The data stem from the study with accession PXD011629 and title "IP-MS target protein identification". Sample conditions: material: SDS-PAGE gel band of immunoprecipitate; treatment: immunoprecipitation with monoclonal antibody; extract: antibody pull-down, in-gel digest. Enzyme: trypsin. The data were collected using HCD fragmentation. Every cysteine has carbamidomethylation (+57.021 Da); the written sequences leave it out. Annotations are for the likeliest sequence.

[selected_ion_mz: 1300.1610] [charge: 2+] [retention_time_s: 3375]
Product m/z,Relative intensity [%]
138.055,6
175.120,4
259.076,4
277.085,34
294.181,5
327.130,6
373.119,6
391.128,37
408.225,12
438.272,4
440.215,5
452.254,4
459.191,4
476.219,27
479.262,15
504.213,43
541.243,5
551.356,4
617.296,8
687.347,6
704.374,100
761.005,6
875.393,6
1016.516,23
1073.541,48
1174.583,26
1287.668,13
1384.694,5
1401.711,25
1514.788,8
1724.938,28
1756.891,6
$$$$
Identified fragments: {"y2": 294.18, "y3": 408.23, "y4": 479.26, "y6": 704.37, "y9": 1016.52, "y10": 1073.54, "y11": 1174.58, "y12": 1287.67, "y13": 1401.71, "y14": 1514.79, "y16": 1724.94, "b2": 277.09, "b3": 391.13, "b4": 504.21, "b5": 617.30, "b8": 875.39, "y6-NH3": 687.35, "y13-NH3": 1384.69, "b2-H2O": 259.08, "b3-CH4SO": 327.13, "b3-H2O": 373.12, "b4-CH4SO": 440.22, "a4": 476.22, "int. NPLL": 438.27, "int. PLLNL": 551.36}
Assignment: M[+15.9949]ENILSGNPLLNLTGPSQPQANFK (firm)
Formula: C113H183N31O37S; Theoretical neutral mass: 2598.3112 Da; Precursor mass error: -1.4 ppm; Matched intensity: 93%; Bonds covered: 15 of 23; From protein: Spliceosome-associated protein CWC15 homolog (CWC15, Q9P013); Species: Homo sapiens; Neutral mass: 2598.307 Da; Order taken from the database: M1-E2, S6-N8, P9-L10, P16-Q18, P19-Q20, F23-K24